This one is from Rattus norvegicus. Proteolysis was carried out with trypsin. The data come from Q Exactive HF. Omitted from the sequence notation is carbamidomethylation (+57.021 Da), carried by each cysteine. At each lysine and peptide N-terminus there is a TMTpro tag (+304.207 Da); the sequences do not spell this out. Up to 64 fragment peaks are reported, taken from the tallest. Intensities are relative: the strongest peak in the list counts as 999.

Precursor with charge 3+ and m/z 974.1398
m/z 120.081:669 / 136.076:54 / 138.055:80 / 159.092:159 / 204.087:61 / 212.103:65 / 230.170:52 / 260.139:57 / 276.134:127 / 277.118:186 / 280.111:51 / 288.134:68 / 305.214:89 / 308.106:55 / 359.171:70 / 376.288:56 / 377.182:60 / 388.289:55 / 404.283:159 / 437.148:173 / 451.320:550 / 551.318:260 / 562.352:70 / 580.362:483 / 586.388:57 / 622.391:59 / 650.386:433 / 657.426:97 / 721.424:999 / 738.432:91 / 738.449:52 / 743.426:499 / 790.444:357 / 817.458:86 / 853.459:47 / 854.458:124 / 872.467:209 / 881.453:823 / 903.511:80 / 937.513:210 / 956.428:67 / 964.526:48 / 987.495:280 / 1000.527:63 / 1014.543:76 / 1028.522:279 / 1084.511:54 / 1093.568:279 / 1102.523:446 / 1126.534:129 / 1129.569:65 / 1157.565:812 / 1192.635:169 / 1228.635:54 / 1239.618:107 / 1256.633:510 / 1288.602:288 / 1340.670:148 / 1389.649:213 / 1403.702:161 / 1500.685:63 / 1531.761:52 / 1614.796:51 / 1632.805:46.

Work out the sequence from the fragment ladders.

A precursor at m/z 974.1398 with charge 3+ means a neutral mass of 2919.398 Da.

The y-ion series, read from the C-terminus, with a start of 19.018 (water plus a proton):
y1 451.320: +432.302 = K(+304.21)
y2 580.362: +129.042 = E
y3 743.426: +163.064 = Y
y4 872.467: +129.041 = E
y5 987.495: +115.028 = D
y6 1102.523: +115.028 = D
y7 1288.602: +186.079 = W
y8 1389.649: +101.047 = T
Gap between the last y ion and the whole peptide (MH+): 1530.76 = unidentified residues

b-ion ladder, read starting at the N-terminus, from a single proton (1.007):
b1 404.283: +403.276 = V with the terminal +304.21
b2 551.318: +147.035 = M(+15.99)
b3 650.386: +99.068 = V
b4 721.424: +71.038 = A
b5 881.453: +160.029 = C(+57.02)
b6 1028.522: +147.069 = F
b7 1157.565: +129.043 = E
b8 1256.633: +99.068 = V
b9 1403.702: +147.069 = F
b10 1531.761: +128.059 = Q
b11 1632.805: +101.044 = T

Peptide matched to the spectrum: VM[Oxidation]VACFEVFQTWDDEYEK, computed mass 2919.396 Da.

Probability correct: 99%
Peak annotations:
721.424,b4
881.453,b5
1157.565,b7
120.081,Imm-F
451.320,y1
1256.633,b8
743.426,y3
580.362,y2
1102.523,y6
650.386,b3
1288.602,y7
987.495,y5
1028.522,b6
1093.568,b7-CH4SO
551.318,b2
1389.649,y8
872.467,y4
277.118,FE internal
437.148,CFE internal
1192.635,b8-CH4SO
1403.702,b9
404.283,b1
159.092,Imm-W
276.134,FQ internal
854.458,y4-H2O
657.426,b4-CH4SO
305.214,whole tag
817.458,b5-CH4SO
359.171,FQT-H2O internal
562.352,y2-H2O
288.134,TW internal
1129.569,a7
1000.527,a6
1500.685,y9-NH3
377.182,FQT internal
622.391,a3
586.388,b3-CH4SO
260.139,TW-CO internal
376.288,a1
308.106,CF internal
136.076,Imm-Y
1084.511,y6-H2O
1228.635,a8
1531.761,b10
280.111,CF-CO internal
1614.796,b11-H2O
964.526,b6-CH4SO
853.459,a5
1632.805,b11
Probably co-isolated: DGNDYSLGLTPTGVLVFEGETK (3+), giving y4 738.432, b6 956.428, y6 1014.543, b8 1126.534, b9 1239.618, b10 1340.670